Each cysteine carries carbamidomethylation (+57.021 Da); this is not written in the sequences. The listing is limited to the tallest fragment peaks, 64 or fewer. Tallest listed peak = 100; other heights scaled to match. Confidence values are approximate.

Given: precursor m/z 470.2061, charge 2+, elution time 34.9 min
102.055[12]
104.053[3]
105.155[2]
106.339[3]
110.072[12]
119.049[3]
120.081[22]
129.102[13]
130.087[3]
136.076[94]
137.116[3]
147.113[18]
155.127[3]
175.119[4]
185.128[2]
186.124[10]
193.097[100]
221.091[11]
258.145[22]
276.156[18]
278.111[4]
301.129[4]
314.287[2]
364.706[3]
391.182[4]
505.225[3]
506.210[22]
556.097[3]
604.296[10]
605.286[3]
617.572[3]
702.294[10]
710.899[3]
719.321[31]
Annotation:
- y1 +K, 147.113
- y2 +E, 276.156
- y3 +D, 391.182
- y4 +N[Deamidated], 506.210
- y5 +V, 605.286
- y6 +N, 719.321
- b2 +GY, 221.091
- y1-H2O, 129.102
- y1-NH3, 130.087
- y2-H2O, 258.145
- y6-NH3, 702.294
- a2, 193.097
- int. YN, 278.111
- immonium E, 102.055
- immonium Y, 136.076
Suggested sequence: GYNVN[Deamidated]DEK
Assignment confidence: 0.65
Not ruled out: GYN[Deamidated]VNDEK (prob. 0.30)
Species: Homo sapiens; Neutral mass: 938.398 Da

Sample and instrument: Sample species: Homo sapiens. The sample: material: formalin-fixed paraffin-embedded tumor tissue; clinical group: diffuse large B-cell lymphoma; mixed: patient tumor and super-SILAC cell line standard; extract: tryptic peptides, strong anion exchange fractionation. Peptides were produced with trypsin as the protease. The technique used to fragment the peptides was HCD.